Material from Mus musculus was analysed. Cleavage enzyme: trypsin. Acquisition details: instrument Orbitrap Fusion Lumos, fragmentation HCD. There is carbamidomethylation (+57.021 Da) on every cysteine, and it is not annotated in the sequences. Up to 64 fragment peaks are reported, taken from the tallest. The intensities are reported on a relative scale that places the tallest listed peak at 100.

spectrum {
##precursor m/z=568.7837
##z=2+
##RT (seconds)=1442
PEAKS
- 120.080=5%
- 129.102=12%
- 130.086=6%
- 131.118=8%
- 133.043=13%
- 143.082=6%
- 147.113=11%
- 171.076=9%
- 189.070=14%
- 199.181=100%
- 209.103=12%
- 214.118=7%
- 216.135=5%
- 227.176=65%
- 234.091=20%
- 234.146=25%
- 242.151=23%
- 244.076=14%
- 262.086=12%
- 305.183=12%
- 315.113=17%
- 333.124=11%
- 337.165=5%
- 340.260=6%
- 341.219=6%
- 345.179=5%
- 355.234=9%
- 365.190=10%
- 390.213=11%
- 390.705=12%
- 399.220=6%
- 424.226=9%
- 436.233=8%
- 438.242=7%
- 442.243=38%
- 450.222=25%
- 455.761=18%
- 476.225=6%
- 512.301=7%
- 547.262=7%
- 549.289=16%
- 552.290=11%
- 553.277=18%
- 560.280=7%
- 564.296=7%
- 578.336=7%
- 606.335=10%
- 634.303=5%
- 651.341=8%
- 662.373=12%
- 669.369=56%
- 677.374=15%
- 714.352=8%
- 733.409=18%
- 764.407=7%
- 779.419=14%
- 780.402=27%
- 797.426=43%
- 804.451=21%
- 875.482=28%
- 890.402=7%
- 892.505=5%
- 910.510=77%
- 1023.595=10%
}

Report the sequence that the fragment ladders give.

Charge 2+ and m/z 568.7837 put the neutral mass of the precursor at 1135.553 Da.

Take water plus a proton (19.018) as the start and read the y series from the C-terminus:
y1 147.113: +128.095 = K
y2 234.146: +87.033 = S
y4 450.222: +216.076 = a gap that fits D + T, or E + S (order open)
y5 549.289: +99.067 = V
y6 662.373: +113.084 = L/I
y7 733.409: +71.036 = A
y8 804.451: +71.042 = A
y9 875.482: +71.031 = A
MH+ minus the last y ion: 261.08 = a gap that fits C(+57.02) + T, or M(+15.99) + N (order open)

Take a proton (1.007) as the start and read the b series from the N-terminus:
b2 262.086: +261.079 = a gap that fits C(+57.02) + T, or M(+15.99) + N (order open)
b3 333.124: +71.038 = A

Reading, N- to C-terminus: [gap 261.079]AAALV[gap 216.076]SK (unresolved stretches are given as masses). I and L are not distinguished.

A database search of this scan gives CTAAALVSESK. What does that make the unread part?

C[Carbamidomethyl]T accounts for the 261.079 gap (calc. 261.078).
SE accounts for the 216.076 gap (calc. 216.075).
Total: 1135.554 Da calculated, 1135.553 Da from the precursor.

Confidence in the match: 99%
Labelled peaks:
y1-H2O 129.102
y1-NH3 130.086
a1 133.043
y1 147.113
internal-AAA 214.118
y2-H2O 216.135
a2 234.091
y2 234.146
b2-H2O 244.076
b2 262.086
b3-H2O 315.113
b3 333.124
y3-H2O 345.179
internal-AALV 355.234
y9++ 438.242
y4 450.222
y5 549.289
parent-NH3++ 560.280
y6 662.373
y7 733.409
y8 804.451
y9 875.482